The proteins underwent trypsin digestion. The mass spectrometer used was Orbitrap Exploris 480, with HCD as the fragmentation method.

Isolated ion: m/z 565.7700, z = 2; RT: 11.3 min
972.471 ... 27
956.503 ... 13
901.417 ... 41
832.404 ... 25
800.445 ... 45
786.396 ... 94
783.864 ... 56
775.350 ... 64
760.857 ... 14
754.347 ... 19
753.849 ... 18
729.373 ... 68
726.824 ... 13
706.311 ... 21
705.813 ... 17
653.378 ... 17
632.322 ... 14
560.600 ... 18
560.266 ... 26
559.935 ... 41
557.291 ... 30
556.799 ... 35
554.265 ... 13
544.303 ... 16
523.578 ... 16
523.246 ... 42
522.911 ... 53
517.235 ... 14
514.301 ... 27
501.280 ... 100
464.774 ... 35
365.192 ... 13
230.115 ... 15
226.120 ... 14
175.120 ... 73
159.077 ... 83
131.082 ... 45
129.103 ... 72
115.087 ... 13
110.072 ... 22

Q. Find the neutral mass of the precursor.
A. With 1.00728 as the proton mass, (m/z − 1.00728) × 2 = 1129.525 Da.

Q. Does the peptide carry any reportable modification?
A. Modifications to report: none.

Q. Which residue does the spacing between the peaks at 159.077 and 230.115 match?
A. The spacing comes out at 71.038. That corresponds to alanine (A), residue mass 71.037.

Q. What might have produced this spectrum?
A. SAADGPMPQTR
Posterior probability: 99%
Also possible: -

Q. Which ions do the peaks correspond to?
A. a2 131.082; b2 159.077; y1 175.120; int. PQ 226.120; b3 230.115; y6^2 365.192; y4 501.280; y5 632.322; y6 729.373; y7 786.396; y8 901.417; y9 972.471

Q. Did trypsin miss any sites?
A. None.

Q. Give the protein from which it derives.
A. Elongation factor Tu (tuf, A0A6N7ILQ5, Desulfofundulus thermobenzoicus), residues 107 to 117; number of other genes with the same peptide: 1.

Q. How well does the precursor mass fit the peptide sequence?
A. The theoretical value, m/z 565.7666, yields a relative error of +6.0 ppm.